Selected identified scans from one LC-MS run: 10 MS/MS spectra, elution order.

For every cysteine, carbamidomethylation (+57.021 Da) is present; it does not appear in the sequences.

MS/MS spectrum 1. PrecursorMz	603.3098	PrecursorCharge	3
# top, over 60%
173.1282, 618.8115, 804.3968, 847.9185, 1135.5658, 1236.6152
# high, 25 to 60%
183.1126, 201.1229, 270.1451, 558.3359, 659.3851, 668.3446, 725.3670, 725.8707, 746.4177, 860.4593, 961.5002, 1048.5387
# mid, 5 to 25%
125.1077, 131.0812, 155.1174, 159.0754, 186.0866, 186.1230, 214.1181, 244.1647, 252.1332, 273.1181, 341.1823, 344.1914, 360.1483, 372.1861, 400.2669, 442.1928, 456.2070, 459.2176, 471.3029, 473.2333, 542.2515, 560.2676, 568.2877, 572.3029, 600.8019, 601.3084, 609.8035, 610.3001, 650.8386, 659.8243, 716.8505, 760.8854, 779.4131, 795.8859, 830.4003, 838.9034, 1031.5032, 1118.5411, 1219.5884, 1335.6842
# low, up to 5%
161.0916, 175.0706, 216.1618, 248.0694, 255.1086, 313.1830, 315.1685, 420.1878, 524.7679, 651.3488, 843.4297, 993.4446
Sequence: LSSANVTSSTNSTSARPK
Assignment confidence: very strong
Runners-up: nothing close
Modifications: none
Share of listed intensity explained: 91%
Organism: Nasonia vitripennis
Neutral mass: 1806.908 Da
Assigned peaks:
- 131.0812: internal-SA-CO
- 159.0754: internal-SA
- 173.1282: a2+
- 175.0706: internal-SS
- 183.1126: b2-H2O+
- 186.0866: internal-AN
- 186.1230: internal-NV-CO
- 201.1229: b2+
- 214.1181: internal-NV
- 244.1647: y2+
- 255.1086: internal-SAN-H2O
- 270.1451: b3-H2O+
- 273.1181: internal-SAN
- 315.1685: internal-NVT
- 341.1823: b4-H2O+
- 360.1483: internal-SSAN
- 372.1861: internal-SANV
- 400.2669: y3+
- 456.2070: b5-NH3+
- 471.3029: y4+
- 473.2333: b5+
- 524.7679: y10++
- 558.3359: y5+
- 568.2877: y11++
- 572.3029: b6+
- 609.8035: y12-H2O++
- 610.3001: y12-NH3++
- 618.8115: y12++
- 659.3851: y6+
- 659.8243: y13-NH3++
- 668.3446: y13++
- 716.8505: y14-NH3++
- 725.3670: y14++
- 725.8707: y14++ M+1
- 746.4177: y7+
- 760.8854: y15++
- 795.8859: y16-NH3++
- 804.3968: y16++
- 838.9034: y17-H2O++
- 843.4297: y8-NH3+
- 847.9185: y17++
- 860.4593: y8+
- 961.5002: y9+
- 1031.5032: y10-NH3+
- 1048.5387: y10+
- 1118.5411: y11-NH3+
- 1135.5658: y11+
- 1219.5884: y12-NH3+
- 1236.6152: y12+
- 1335.6842: y13+

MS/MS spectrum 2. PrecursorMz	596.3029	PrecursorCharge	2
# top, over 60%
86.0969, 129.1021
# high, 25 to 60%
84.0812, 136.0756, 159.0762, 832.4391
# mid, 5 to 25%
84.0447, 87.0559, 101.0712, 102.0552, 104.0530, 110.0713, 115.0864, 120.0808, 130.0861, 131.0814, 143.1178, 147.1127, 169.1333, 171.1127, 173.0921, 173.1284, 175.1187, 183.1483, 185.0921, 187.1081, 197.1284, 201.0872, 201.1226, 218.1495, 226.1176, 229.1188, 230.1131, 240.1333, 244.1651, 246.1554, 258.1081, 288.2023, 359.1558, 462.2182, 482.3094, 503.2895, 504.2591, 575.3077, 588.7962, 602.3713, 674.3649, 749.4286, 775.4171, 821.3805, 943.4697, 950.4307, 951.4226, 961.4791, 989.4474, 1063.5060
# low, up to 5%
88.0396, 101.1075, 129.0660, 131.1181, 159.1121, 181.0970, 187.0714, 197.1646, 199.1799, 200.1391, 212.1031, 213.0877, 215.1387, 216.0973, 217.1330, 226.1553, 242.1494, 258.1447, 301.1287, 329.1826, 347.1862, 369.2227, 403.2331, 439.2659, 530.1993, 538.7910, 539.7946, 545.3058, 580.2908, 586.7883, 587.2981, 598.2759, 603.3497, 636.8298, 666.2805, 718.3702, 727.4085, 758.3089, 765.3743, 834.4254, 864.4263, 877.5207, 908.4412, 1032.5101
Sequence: TGAEGTVLDEAK at M+1
Assignment confidence: strong
Runners-up: nothing close
Modifications: none
Share of listed intensity explained: 52%
Neutral mass: 1190.591 Da (M+1 peak)
Assigned peaks:
- 84.0447: imm E-H2O
- 84.0812: imm K-NH3
- 86.0969: imm L/I
- 88.0396: imm D
- 101.1075: imm K
- 102.0552: imm E
- 129.1021: y1-H2O+
- 130.0861: y1-NH3+
- 131.0814: a2+
- 147.1127: y1+
- 159.0762: b2+
- 200.1391: y2-H2O+
- 201.1226: y2-NH3+
- 212.1031: b3-H2O+
- 218.1495: y2+
- 230.1131: b3+
- 240.1333: internal-GTV-H2O
- 258.1081: internal-GAE
- 258.1447: internal-GTV
- 329.1826: y3-H2O+
- 359.1558: b4+
- 462.2182: y4+
- 575.3077: y5+
- 586.7883: p-H2O++
- 598.2759: b7-H2O+
- 674.3649: y6+
- 775.4171: y7+
- 832.4391: y8+
- 943.4697: y9-H2O+
- 961.4791: y9+
- 1032.5101: y10+

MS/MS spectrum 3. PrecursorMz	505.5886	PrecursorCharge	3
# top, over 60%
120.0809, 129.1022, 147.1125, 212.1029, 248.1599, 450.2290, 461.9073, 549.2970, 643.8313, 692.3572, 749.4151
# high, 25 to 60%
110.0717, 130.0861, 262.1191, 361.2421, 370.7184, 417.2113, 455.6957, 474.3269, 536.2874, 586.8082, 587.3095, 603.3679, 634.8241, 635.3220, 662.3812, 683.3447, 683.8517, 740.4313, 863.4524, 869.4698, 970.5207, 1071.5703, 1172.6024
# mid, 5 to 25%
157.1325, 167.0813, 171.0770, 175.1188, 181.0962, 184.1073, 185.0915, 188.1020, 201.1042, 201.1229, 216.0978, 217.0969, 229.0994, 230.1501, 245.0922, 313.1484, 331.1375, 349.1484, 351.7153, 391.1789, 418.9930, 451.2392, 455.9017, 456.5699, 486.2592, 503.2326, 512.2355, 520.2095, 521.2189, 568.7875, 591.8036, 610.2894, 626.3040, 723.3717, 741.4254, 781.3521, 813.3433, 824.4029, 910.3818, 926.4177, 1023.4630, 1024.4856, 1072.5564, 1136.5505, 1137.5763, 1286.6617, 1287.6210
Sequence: MPNTTTEHELLTK
Assignment confidence: very strong
Runners-up: nothing close
Modifications: none
Share of listed intensity explained: 59%
Neutral mass: 1513.744 Da
Assigned peaks:
- 110.0717: imm H
- 129.1022: y1-H2O+
- 130.0861: y1-NH3+
- 147.1125: y1+
- 184.1073: internal-PN-CO
- 188.1020: internal-NT-CO
- 201.1042: a2+
- 212.1029: internal-PN
- 216.0978: internal-NT
- 229.0994: b2+
- 230.1501: y2-H2O+
- 248.1599: y2+
- 313.1484: internal-PNT
- 361.2421: y3+
- 370.7184: y6++
- 461.9073: y12+++
- 474.3269: y4+
- 521.2189: b9++
- 536.2874: y9++
- 586.8082: y10++
- 587.3095: y10++ M+1
- 603.3679: y5+
- 634.8241: y11-H2O++
- 635.3220: y11-NH3++
- 643.8313: y11++
- 683.3447: y12-H2O++
- 683.8517: y12-NH3++
- 692.3572: y12++
- 740.4313: y6+
- 869.4698: y7+
- 970.5207: y8+
- 1071.5703: y9+
- 1172.6024: y10+
- 1286.6617: y11+
Likely also present: FNSLVTSSR (2+, m/z 505.77): y1+ 175.1188, b2+ 262.1191, b3+ 349.1484, y4+ 450.2290, y5+ 549.2970, y6+ 662.3812, y7+ 749.4151, y8+ 863.4524

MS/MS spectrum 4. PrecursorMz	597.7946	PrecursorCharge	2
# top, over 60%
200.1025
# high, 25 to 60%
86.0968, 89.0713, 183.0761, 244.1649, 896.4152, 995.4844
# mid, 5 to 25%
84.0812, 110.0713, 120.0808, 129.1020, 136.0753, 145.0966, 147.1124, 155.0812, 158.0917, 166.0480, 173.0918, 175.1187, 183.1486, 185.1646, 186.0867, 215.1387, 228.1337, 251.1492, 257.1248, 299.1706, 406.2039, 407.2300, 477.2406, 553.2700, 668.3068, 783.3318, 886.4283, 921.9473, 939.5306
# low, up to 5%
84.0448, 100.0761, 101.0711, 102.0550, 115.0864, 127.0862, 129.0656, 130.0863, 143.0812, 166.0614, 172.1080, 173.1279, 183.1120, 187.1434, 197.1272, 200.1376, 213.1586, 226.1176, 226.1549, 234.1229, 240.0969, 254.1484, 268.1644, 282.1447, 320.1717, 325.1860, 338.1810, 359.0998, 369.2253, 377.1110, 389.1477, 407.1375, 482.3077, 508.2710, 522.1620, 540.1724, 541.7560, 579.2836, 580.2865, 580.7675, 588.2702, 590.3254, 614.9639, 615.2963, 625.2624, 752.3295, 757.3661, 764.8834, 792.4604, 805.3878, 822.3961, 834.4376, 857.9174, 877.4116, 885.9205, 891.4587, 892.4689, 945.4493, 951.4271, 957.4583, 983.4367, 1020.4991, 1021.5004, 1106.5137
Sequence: AQVIDCTYPK
Assignment confidence: very strong
Runners-up: nothing close
Modifications: only the fixed ones
Share of listed intensity explained: 63%
Neutral mass: 1193.575 Da
Assigned peaks:
- 84.0448: imm Q-NH3
- 84.0812: imm K-NH3
- 86.0968: imm L/I
- 101.0711: imm Q
- 129.1020: y1-H2O+
- 130.0863: y1-NH3+
- 136.0753: imm Y
- 147.1124: y1+
- 172.1080: a2+
- 183.0761: b2-NH3+
- 185.1646: internal-VI-CO
- 200.1025: b2+
- 200.1376: internal-QV-CO
- 213.1586: internal-VI
- 226.1549: y2-H2O+
- 228.1337: internal-QV
- 244.1649: y2+
- 282.1447: b3-NH3+
- 299.1706: b3+
- 359.0998: internal-DCT-H2O
- 377.1110: internal-DCT
- 389.1477: internal-IDC
- 407.2300: y3+
- 508.2710: y4+
- 540.1724: internal-DCTY
- 553.2700: y9-H2O++
- 668.3068: y5+
- 783.3318: y6+
- 896.4152: y7+
- 951.4271: b8+
- 995.4844: y8+
- 1106.5137: y9-NH3+

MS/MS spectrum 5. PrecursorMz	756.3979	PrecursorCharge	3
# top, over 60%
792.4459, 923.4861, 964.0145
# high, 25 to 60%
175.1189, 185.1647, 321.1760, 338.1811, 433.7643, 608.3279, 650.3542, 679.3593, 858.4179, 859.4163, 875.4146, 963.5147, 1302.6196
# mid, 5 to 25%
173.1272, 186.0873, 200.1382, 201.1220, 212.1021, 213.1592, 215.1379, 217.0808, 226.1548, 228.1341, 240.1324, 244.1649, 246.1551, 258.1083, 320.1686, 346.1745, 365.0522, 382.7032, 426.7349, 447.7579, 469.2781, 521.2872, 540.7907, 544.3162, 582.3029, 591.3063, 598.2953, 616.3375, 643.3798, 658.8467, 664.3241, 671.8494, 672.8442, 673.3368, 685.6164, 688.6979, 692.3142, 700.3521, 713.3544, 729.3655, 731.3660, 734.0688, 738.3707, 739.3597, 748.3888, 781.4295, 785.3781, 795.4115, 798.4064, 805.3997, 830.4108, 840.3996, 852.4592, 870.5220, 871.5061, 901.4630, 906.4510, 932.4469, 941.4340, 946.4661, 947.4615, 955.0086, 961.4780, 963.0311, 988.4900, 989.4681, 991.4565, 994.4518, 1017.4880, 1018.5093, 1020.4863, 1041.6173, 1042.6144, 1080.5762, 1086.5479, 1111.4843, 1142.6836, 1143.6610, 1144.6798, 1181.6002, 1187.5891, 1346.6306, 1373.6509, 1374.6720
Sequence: VRKPDANIADTYMLASTVSSK
Assignment confidence: very strong
Runners-up: nothing close
Modifications: none
Share of listed intensity explained: 31%
Organism: Nasonia vitripennis
Neutral mass: 2266.172 Da
Assigned peaks:
- 321.1760: y3+
- 382.7032: b7-NH3++
- 447.7579: b8++
- 521.2872: y5+
- 540.7907: b10++
- 582.3029: b11-H2O++
- 591.3063: b11++
- 608.3279: y6+
- 650.3542: b6-NH3+
- 664.3241: b12-NH3++
- 672.8442: b12++
- 679.3593: y7+
- 729.3655: b13-H2O++
- 738.3707: b13++
- 781.4295: b7+
- 792.4459: y8+
- 906.4510: y9-NH3+
- 923.4861: y9+
- 1080.5762: b10+
- 1086.5479: y10+
- 1187.5891: y11+
- 1302.6196: y12+
- 1373.6509: y13+

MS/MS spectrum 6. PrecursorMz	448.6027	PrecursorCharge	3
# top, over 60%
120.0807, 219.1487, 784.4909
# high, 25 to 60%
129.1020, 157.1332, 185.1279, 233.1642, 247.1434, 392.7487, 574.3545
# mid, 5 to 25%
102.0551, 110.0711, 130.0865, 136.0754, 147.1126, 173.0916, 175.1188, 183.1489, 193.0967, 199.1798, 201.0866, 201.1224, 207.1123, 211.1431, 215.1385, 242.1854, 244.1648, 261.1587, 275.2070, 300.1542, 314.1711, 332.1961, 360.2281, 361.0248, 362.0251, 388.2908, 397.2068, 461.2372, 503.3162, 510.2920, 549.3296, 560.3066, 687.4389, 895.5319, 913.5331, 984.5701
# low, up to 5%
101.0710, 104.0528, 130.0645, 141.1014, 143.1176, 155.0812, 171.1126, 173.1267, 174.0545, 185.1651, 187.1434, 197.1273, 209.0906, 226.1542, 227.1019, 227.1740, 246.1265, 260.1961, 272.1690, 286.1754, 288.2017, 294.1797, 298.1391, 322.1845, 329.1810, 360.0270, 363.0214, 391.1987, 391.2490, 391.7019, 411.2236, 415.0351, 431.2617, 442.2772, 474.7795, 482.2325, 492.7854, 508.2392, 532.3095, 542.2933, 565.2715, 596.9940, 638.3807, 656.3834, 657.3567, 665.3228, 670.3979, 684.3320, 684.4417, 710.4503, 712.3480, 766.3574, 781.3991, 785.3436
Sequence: VFLAEPIADIKK
Assignment confidence: very strong
Runners-up: nothing close
Modifications: none
Share of listed intensity explained: 78%
Organism: Nasonia vitripennis
Neutral mass: 1342.786 Da
Assigned peaks:
- 102.0551: imm E
- 120.0807: imm F
- 129.1020: y1-H2O+
- 130.0865: y1-NH3+
- 147.1126: y1+
- 157.1332: internal-LA-CO
- 173.0916: internal-AE-CO
- 183.1489: internal-PI-CO
- 185.1279: internal-LA
- 201.0866: internal-AE
- 209.0906: internal-EP-H2O
- 211.1431: internal-PI
- 219.1487: a2+
- 227.1019: internal-EP
- 233.1642: internal-FL-CO
- 242.1854: internal-IK
- 247.1434: b2+
- 261.1587: internal-FL
- 275.2070: y2+
- 298.1391: internal-AEP
- 300.1542: internal-IAD
- 314.1711: internal-LAE
- 332.1961: internal-FLA
- 360.2281: b3+
- 388.2908: y3+
- 392.7487: y7++
- 397.2068: internal-PIAD
- 411.2236: internal-LAEP
- 431.2617: b4+
- 461.2372: internal-FLAE
- 492.7854: y9++
- 503.3162: y4+
- 510.2920: internal-PIADI
- 532.3095: a5+
- 542.2933: b5-H2O+
- 549.3296: y10++
- 560.3066: b5+
- 574.3545: y5+
- 638.3807: internal-PIADIK
- 657.3567: b6+
- 687.4389: y6+
- 784.4909: y7+
- 913.5331: y8+
- 984.5701: y9+

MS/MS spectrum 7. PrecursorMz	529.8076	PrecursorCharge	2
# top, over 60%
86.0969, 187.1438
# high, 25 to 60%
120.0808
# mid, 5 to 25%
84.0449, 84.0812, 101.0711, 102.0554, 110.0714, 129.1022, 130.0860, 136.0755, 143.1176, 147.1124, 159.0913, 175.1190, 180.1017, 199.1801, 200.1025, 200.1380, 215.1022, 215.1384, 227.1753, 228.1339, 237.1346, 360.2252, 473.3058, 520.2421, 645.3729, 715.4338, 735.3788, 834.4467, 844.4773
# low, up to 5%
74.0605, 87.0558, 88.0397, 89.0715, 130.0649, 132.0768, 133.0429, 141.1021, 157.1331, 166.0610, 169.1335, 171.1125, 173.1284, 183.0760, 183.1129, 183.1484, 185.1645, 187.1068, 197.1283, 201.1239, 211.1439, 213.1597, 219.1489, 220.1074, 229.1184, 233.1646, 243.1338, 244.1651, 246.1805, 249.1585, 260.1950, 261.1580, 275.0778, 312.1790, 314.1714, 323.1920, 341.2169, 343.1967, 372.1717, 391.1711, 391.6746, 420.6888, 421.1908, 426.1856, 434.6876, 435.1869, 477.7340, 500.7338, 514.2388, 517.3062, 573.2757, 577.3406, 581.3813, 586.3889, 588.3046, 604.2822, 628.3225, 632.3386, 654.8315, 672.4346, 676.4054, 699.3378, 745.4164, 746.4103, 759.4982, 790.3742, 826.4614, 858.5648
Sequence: TLEELLNVK
Assignment confidence: very strong
Runners-up: nothing close
Modifications: none
Share of listed intensity explained: 46%
Organism: Nasonia vitripennis
Neutral mass: 1057.601 Da
Assigned peaks:
- 74.0605: a1+
- 84.0449: imm E-H2O
- 84.0812: imm K-NH3
- 86.0969: imm L/I
- 87.0558: imm N
- 102.0554: imm E
- 129.1022: y1-H2O+
- 130.0860: y1-NH3+
- 147.1124: y1+
- 187.1438: a2+
- 197.1283: b2-H2O+
- 215.1384: b2+
- 246.1805: y2+
- 341.2169: internal-LLN
- 343.1967: y3-NH3+
- 360.2252: y3+
- 473.3058: y4+
- 586.3889: y5+
- 715.4338: y6+
- 826.4614: y7-H2O+
- 844.4773: y7+

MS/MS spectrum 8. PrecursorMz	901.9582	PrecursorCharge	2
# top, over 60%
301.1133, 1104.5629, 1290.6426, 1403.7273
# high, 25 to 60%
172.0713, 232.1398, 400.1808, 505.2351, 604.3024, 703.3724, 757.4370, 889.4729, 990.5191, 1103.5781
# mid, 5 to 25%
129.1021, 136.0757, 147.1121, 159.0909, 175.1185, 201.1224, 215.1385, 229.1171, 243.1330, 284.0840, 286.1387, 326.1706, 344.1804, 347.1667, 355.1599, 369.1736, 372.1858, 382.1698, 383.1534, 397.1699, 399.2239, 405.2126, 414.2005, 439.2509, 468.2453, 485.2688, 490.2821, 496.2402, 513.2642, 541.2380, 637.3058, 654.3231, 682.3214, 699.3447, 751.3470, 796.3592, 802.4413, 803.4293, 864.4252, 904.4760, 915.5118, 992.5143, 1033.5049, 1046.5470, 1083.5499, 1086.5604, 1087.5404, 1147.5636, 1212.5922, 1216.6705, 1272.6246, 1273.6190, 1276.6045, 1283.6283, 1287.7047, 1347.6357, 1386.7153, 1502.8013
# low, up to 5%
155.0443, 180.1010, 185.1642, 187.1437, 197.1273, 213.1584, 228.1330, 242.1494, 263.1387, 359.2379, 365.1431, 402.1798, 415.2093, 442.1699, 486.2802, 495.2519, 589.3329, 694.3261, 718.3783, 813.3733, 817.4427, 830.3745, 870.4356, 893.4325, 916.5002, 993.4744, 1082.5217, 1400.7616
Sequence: NGEVLWNTSVVVGTDGR
Assignment confidence: very strong
Runners-up: nothing close
Modifications: none
Share of listed intensity explained: 69%
Organism: Nasonia vitripennis
Neutral mass: 1801.902 Da
Assigned peaks:
- 155.0443: b2-NH3+
- 159.0909: imm W
- 172.0713: b2+
- 175.1185: y1+
- 185.1642: internal-VL-CO
- 201.1224: internal-EV-CO
- 213.1584: internal-VL
- 229.1171: internal-EV
- 232.1398: y2+
- 284.0840: b3-NH3+
- 286.1387: internal-GEV
- 301.1133: b3+
- 347.1667: y3+
- 372.1858: a4+
- 382.1698: b4-H2O+
- 383.1534: b4-NH3+
- 399.2239: internal-GEVL
- 400.1808: b4+
- 485.2688: a5+
- 495.2519: b5-H2O+
- 496.2402: b5-NH3+
- 505.2351: y5+
- 513.2642: b5+
- 604.3024: y6+
- 637.3058: y12-NH3++
- 682.3214: b6-NH3+
- 699.3447: b6+
- 703.3724: y7+
- 796.3592: b7-NH3+
- 802.4413: y8+
- 889.4729: y9+
- 893.4325: p-NH3++
- 990.5191: y10+
- 1082.5217: b10-H2O+
- 1086.5604: y11-H2O+
- 1087.5404: y11-NH3+
- 1104.5629: y11+
- 1272.6246: y12-H2O+
- 1273.6190: y12-NH3+
- 1290.6426: y12+
- 1403.7273: y13+
- 1502.8013: y14+

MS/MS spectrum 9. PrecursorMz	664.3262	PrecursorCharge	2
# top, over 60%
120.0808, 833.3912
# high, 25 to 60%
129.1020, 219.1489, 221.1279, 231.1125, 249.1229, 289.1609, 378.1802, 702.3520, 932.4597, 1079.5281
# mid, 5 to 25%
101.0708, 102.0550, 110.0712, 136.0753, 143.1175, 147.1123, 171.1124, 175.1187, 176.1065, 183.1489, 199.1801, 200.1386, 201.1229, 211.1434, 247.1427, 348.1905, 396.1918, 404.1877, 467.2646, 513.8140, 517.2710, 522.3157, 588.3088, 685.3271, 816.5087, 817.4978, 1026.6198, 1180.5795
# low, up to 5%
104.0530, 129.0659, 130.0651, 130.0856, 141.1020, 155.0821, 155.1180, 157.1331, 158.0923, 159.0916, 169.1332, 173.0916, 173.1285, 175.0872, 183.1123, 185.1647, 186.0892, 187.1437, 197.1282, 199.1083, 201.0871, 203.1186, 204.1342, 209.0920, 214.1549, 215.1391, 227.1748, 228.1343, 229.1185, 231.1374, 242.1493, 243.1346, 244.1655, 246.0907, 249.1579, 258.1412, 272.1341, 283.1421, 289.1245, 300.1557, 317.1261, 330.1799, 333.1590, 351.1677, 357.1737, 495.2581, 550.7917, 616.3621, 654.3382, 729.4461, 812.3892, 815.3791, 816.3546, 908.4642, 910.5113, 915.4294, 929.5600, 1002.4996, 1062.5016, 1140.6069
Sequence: FTFVMNALDNR
Assignment confidence: very strong
Runners-up: nothing close
Modifications: none
Share of listed intensity explained: 65%
Organism: Nasonia vitripennis
Neutral mass: 1326.638 Da
Assigned peaks:
- 104.0530: imm M
- 120.0808: imm F
- 158.0923: y1-NH3+
- 175.1187: y1+
- 201.1229: internal-LD-CO
- 219.1489: internal-FV-CO
- 221.1279: a2+
- 229.1185: internal-LD
- 231.1125: b2-H2O+
- 246.0907: internal-MN
- 247.1427: internal-FV
- 249.1229: b2+
- 272.1341: y2-NH3+
- 289.1609: y2+
- 317.1261: internal-MNA
- 330.1799: internal-TFV-H2O
- 348.1905: internal-TFV
- 378.1802: b3-H2O+
- 396.1918: b3+
- 404.1877: y3+
- 467.2646: a4+
- 495.2581: b4+
- 517.2710: y4+
- 588.3088: y5+
- 685.3271: y6-NH3+
- 702.3520: y6+
- 815.3791: y7-H2O+
- 833.3912: y7+
- 915.4294: y8-NH3+
- 932.4597: y8+
- 1062.5016: y9-NH3+
- 1079.5281: y9+
- 1180.5795: y10+
Likely also present: VAEPLSINELIK (2+, m/z 663.39): y1+ 147.1123, b2+ 171.1124, b3+ 300.1557, y5+ 616.3621, y6+ 729.4461, y8+ 929.5600, y9+ 1026.6198

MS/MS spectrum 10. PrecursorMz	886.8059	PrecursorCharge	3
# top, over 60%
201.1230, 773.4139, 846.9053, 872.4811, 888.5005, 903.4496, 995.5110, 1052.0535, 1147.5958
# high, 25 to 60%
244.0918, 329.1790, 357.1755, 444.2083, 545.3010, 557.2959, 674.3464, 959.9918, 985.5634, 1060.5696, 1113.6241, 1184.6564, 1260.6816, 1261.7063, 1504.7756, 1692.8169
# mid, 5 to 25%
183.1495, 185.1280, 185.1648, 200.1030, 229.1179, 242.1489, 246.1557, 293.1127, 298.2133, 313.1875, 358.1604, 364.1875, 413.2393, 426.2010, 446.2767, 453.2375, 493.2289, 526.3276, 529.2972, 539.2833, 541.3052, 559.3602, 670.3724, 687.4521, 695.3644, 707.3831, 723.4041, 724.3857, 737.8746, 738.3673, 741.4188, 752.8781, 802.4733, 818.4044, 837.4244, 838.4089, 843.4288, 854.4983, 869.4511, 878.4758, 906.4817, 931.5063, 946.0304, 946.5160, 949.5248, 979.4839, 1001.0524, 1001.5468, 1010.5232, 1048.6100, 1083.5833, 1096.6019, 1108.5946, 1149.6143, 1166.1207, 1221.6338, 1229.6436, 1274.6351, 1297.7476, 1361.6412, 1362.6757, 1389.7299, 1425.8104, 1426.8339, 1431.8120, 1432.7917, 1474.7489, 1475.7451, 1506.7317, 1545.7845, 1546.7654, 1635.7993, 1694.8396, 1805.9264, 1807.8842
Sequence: SIYEFQSLQHQIAQIVVEVEAAR
Assignment confidence: strong
Runners-up: nothing close
Modifications: none
Share of listed intensity explained: 30%
Organism: Nasonia vitripennis
Neutral mass: 2657.396 Da
Assigned peaks:
- 201.1230: b2+
- 246.1557: y2+
- 313.1875: internal-QIA
- 358.1604: internal-EVE
- 364.1875: b3+
- 493.2289: b4+
- 545.3010: y5+
- 674.3464: y6+
- 737.8746: b12++
- 773.4139: y7+
- 837.4244: b14++
- 872.4811: y8+
- 946.0304: y17++
- 985.5634: y9+
- 1001.0524: y18-H2O++
- 1001.5468: y18-NH3++
- 1083.5833: y19++
- 1096.6019: y10-NH3+
- 1113.6241: y10+
- 1184.6564: y11+
- 1229.6436: y21++
- 1297.7476: y12+
- 1361.6412: b11+
- 1425.8104: y13+
- 1474.7489: b12+
- 1475.7451: b12+ M+1
- 1545.7845: b13+
Likely also present: SLQDIIAILGMDELSEEDKLTVAR (3+, m/z 887.14): b3+ 329.1790, b4+ 444.2083, b5+ 557.2959, b6+ 670.3724, y6+ 687.4521, b7+ 741.4188, y7+ 802.4733, b8+ 854.4983, y9+ 1060.5696, y10+ 1147.5958, y11+ 1260.6816, y12+ 1389.7299, y15+ 1692.8169

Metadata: Sample species: Nasonia vitripennis. Tissues crushed in liquid nitrogen, lysed in PBS with 0.1% SDS and protease inhibitors; 15 µg short-run SDS-PAGE, single band in-gel reduced, alkylated, trypsin-digested; label-free nanoLC-MS/MS on Q Exactive HF. The digesting enzyme was trypsin. Mass spectrometer used: Q Exactive HF.